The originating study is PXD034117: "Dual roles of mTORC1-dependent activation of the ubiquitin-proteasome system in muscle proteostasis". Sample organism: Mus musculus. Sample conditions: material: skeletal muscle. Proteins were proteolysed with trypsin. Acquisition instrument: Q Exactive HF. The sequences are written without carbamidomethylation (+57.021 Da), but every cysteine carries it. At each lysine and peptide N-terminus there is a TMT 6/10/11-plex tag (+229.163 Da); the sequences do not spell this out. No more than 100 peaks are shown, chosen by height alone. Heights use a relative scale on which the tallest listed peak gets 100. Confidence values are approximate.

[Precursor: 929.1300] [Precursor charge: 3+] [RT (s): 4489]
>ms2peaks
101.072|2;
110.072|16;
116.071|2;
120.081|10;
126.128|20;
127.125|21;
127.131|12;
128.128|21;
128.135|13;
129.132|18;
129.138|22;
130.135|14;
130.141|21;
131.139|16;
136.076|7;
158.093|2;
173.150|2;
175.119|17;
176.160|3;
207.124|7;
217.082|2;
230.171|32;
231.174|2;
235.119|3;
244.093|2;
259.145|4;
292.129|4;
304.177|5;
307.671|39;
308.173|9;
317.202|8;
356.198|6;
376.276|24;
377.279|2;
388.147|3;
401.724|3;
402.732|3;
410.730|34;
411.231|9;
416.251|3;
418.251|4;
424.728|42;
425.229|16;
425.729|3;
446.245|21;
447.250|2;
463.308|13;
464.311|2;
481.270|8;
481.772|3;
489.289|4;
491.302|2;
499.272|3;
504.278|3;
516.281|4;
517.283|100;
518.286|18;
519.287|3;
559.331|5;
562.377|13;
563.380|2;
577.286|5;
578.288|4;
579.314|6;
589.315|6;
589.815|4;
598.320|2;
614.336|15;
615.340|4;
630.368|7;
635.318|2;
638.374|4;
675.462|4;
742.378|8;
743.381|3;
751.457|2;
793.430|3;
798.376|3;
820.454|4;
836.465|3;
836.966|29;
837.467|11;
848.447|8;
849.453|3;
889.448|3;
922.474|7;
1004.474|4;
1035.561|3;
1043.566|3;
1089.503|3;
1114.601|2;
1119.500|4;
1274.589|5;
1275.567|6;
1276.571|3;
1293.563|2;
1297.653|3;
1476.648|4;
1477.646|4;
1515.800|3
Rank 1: WYYFDDSSVSTASEDQIVSK (almost certain, 99%)
Modifications: only the fixed ones | Formula: C120[13C]8H187N25[15N]2O42 | Calculated mass: 2784.3536 Da | Bonds covered: 11 of 19 | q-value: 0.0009 | Protein's organism: Mus musculus | Order not fixed by the main ion series: V9-Q16
Assignments: 376.276 -> y1; 463.308 -> y2; 562.377 -> y3; 675.462 -> y4; 416.251 -> b1; 579.314 -> b2; 742.378 -> b3; 889.448 -> b4; 1004.474 -> b5; 1119.500 -> b6; 1293.563 -> b8; 101.072 -> imm. Q; 120.081 -> imm. F; 136.076 -> imm. Y; 230.171 -> whole tag; 126.128 -> reporter ion; 127.125 -> reporter ion; 127.131 -> reporter ion; 128.128 -> reporter ion; 128.135 -> reporter ion; 129.132 -> reporter ion; 129.138 -> reporter ion; 130.135 -> reporter ion; 130.141 -> reporter ion; 131.139 -> reporter ion; 231.174 -> whole tag isotope; 377.279 -> y1 isotope; 464.311 -> y2 isotope; 563.380 -> y3 isotope; 743.381 -> b3 isotope
Another precursor seems to contribute: SEAPPHIFSISDNAYQYMLTDR (3+, m/z 928.79): 175.119 -> y1; 446.245 -> b2; 504.278 -> y4; 517.283 -> b3; 614.336 -> b4; 635.318 -> y5; 848.447 -> b6; 1089.503 -> y8; 1274.589 -> y10; 1476.648 -> y12